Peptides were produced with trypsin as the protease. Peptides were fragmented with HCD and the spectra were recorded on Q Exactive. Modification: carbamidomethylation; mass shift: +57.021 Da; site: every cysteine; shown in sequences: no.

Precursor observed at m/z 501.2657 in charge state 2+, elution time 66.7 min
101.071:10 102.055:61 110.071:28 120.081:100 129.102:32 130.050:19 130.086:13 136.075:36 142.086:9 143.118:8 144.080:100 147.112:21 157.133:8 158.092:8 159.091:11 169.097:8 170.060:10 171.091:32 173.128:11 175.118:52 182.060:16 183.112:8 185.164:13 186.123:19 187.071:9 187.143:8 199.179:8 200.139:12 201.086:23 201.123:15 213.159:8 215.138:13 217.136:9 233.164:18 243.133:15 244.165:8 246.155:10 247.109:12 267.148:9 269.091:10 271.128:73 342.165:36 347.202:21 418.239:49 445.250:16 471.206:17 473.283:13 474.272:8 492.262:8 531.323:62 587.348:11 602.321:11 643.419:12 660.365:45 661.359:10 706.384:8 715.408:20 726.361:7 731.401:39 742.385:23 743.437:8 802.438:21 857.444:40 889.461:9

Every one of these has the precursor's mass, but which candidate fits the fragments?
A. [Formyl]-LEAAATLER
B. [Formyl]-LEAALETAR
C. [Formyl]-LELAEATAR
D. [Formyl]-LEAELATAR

[Formyl]-LEAELATAR (D). Number of matched b and y ions: 6 for A, 8 for B, 7 for C and 11 for D.

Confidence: probable
Ions assigned: {"102.06": "immonium E", "142.09": "b1", "158.09": "y1-NH3", "175.12": "y1", "243.13": "a2", "246.16": "y2", "271.13": "b2", "342.17": "b3", "347.20": "y3", "418.24": "y4", "471.21": "b4", "492.26": "parent-H2O 2+", "531.32": "y5", "660.37": "y6", "731.40": "y7"}